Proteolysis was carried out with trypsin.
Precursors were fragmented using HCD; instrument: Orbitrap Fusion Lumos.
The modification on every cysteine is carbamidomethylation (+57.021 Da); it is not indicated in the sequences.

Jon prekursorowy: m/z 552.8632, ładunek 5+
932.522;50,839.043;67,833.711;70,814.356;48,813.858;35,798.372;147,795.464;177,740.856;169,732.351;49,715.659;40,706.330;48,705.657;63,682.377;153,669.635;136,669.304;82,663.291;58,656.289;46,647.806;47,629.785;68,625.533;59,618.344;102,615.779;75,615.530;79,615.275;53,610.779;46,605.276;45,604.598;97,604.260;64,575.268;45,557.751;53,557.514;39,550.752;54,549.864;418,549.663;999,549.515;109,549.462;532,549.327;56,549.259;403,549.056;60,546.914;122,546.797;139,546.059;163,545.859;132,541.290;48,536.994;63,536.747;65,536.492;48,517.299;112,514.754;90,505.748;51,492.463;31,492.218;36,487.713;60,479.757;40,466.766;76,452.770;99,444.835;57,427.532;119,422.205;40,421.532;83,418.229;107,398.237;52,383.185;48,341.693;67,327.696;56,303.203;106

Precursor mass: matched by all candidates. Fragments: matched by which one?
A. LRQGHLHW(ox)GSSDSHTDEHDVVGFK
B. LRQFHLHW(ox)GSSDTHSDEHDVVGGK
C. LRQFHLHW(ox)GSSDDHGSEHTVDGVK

Chosen: C (LRQFHLHW(ox)GSSDDHGSEHTVDGVK).

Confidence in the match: 85%
Explained peaks: 303.203 [y3], 341.693 [b5²⁺], 398.237 [b6²⁺], 418.229 [y4], 427.532 [y12³⁺], 466.766 [b7²⁺], 505.748 [y10-H2O²⁺], 514.754 [y10²⁺], 517.299 [y5], 549.259 [parent-H2O⁵⁺], 549.462 [parent-NH3⁵⁺], 549.663 [parent-NH3⁵⁺ isotope], 549.864 [parent-NH3⁵⁺ 2nd isotope], 618.344 [y6], 669.304 [b17³⁺], 669.635 [b17³⁺ isotope], 682.377 [b5], 732.351 [b12-NH3²⁺], 740.856 [b12²⁺], 795.464 [b6], 798.372 [b13²⁺], 813.858 [y16²⁺], 814.356 [y16²⁺ isotope], 839.043 [b22³⁺], 932.522 [b7]